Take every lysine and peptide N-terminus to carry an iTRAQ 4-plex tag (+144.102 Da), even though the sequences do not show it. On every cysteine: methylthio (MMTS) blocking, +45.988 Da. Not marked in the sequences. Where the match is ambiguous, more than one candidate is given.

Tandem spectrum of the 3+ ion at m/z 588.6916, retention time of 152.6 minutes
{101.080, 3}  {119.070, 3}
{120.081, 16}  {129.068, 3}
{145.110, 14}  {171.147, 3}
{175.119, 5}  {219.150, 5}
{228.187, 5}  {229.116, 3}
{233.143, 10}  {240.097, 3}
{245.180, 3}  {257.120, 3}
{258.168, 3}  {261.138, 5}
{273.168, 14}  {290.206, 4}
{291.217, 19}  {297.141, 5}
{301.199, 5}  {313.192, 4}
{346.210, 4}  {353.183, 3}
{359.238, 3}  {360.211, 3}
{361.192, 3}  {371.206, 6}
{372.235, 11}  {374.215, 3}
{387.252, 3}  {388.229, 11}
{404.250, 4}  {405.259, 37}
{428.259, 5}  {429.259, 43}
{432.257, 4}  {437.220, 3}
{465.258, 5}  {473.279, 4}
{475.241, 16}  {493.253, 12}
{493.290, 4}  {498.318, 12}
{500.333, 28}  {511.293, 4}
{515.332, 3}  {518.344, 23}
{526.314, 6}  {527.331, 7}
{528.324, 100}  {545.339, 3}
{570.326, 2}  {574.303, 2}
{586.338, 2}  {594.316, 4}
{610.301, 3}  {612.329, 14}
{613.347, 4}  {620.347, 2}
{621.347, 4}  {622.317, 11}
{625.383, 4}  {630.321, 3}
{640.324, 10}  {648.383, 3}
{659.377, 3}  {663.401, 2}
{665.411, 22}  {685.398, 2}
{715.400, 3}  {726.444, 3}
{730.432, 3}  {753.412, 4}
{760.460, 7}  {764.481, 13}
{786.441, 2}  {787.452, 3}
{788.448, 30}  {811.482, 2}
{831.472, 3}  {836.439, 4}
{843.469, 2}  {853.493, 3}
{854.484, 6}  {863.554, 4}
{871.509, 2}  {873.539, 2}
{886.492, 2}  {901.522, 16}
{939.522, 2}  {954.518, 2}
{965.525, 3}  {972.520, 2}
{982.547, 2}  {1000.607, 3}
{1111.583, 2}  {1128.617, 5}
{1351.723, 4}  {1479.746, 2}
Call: QVGVPYIVVFLNK - confident
PTMs: only the fixed ones
Formula: C80[13C]6H138N18[15N]2O19
Calculated monoisotopic mass: 1763.0589 Da
Intensity explained: 56%
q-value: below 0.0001
Organism: Acidithiobacillus ferrooxidans
Order not fixed by the main ion series: none
Assignments:
| m/z | ion |
|---|---|
| 291.22 | y1 +K |
| 405.26 | y2 +N |
| 518.34 | y3 +L |
| 665.41 | y4 +F |
| 764.48 | y5 +V |
| 863.55 | y6 +V |
| 273.17 | b1 +Q |
| 372.24 | b2 +V |
| 429.26 | b3 +G |
| 528.32 | b4 +V |
| 625.38 | b5 +P |
| 788.45 | b6 +Y |
| 901.52 | b7 +I |
| 1000.61 | b8 +V |
| 387.25 | y2-H2O |
| 388.23 | y2-NH3 |
| 500.33 | y3-H2O |
| 648.38 | y4-NH3 |
| 511.29 | b4-NH3 |
| 873.54 | a7 |
| 473.28 | internal VPYI |
| 120.08 | Imm-F |
| 145.11 | cleaved tag |

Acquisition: Organism of origin: Acidithiobacillus ferrooxidans ATCC 53993. The study asks how the biomining acidophile Acidithiobacillus ferrooxidans ATCC 53993 copes with high cadmium concentrations. Cells grown without cadmium, cells adapted to 100 mM CdSO4 and cells given a 60 min shock in 75 mM CdSO4 were compared by iTRAQ 4-plex quantitative proteomics. The three labelled samples were pooled into one mix, which was injected three times as technical replicates. Experimental condition: strain: ATCC 53993; material: cells; itraq mix: control (114), adapted to 100 mM CdSO4 (115), 60 min shock in 75 mM CdSO4 (116). The proteins had been digested by trypsin. Note that the instrument was TripleTOF 5600.